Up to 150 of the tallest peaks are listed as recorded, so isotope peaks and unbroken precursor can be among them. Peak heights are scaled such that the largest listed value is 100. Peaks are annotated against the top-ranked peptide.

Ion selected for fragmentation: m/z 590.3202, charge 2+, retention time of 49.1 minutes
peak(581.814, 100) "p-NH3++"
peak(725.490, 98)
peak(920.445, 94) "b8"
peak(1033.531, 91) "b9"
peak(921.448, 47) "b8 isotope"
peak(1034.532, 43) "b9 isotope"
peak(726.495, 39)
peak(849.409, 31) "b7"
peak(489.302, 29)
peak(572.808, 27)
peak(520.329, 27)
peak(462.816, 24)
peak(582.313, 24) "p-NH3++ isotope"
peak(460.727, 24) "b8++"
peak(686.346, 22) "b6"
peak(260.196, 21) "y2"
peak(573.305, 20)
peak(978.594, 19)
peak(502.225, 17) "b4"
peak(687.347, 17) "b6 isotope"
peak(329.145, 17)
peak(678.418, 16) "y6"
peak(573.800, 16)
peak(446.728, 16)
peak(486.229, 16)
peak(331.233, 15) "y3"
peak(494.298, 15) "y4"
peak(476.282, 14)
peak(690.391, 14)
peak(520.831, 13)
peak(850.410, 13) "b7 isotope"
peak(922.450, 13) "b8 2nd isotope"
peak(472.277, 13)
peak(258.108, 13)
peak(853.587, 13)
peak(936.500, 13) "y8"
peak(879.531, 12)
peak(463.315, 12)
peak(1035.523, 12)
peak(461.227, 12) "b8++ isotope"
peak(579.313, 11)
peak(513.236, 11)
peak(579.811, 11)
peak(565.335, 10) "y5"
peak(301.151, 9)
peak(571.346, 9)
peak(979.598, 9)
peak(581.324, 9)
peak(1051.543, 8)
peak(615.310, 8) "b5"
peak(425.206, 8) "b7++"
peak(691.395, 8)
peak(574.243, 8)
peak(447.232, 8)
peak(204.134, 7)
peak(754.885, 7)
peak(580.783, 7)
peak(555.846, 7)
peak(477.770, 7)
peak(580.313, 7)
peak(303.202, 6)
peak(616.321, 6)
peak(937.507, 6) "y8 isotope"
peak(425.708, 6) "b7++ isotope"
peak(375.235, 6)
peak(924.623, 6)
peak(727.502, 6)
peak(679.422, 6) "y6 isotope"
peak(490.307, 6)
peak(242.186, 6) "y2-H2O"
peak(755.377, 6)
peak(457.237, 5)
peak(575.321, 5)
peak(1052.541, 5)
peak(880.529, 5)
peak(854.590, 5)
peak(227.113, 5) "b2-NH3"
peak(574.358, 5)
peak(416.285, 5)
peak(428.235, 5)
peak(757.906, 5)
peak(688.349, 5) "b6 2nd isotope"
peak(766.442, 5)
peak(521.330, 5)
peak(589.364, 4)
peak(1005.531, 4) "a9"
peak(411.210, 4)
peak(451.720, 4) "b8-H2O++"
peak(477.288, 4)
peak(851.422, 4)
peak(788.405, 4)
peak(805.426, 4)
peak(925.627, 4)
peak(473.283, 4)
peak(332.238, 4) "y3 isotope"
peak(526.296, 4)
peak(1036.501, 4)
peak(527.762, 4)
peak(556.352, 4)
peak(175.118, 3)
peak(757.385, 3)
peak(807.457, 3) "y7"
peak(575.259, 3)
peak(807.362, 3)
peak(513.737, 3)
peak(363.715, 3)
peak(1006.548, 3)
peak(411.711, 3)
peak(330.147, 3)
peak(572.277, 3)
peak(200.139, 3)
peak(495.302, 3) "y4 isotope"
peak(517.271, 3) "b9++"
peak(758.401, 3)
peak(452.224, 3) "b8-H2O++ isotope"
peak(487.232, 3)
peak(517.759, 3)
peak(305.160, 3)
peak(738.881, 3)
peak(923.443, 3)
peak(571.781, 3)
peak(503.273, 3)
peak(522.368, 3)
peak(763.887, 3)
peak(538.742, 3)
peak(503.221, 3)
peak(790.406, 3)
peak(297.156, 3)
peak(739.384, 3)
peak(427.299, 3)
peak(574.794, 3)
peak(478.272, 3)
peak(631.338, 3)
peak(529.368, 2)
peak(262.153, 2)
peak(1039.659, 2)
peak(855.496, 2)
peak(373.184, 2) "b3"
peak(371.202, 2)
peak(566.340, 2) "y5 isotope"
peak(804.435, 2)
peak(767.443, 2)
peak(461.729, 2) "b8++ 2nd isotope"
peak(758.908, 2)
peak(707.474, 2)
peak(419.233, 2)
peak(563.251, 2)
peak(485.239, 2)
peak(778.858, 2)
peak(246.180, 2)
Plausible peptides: {"SREEIAYALK": "99%"}
Theoretical neutral mass: 1178.6295 Da | Backbone bonds with an ion: 8 of 9 | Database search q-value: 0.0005 | Precursor neutral mass: 1178.626 Da

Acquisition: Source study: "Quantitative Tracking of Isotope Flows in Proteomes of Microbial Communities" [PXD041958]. Sample details: organism: acid mine drainage microbial community; material: biofilm; time: time point 0; setting: laboratory bioreactor, 40 °C, aerobic. The proteins were cleaved with trypsin. Peptides were fragmented with CID and the spectra were recorded on LTQ Orbitrap Velos.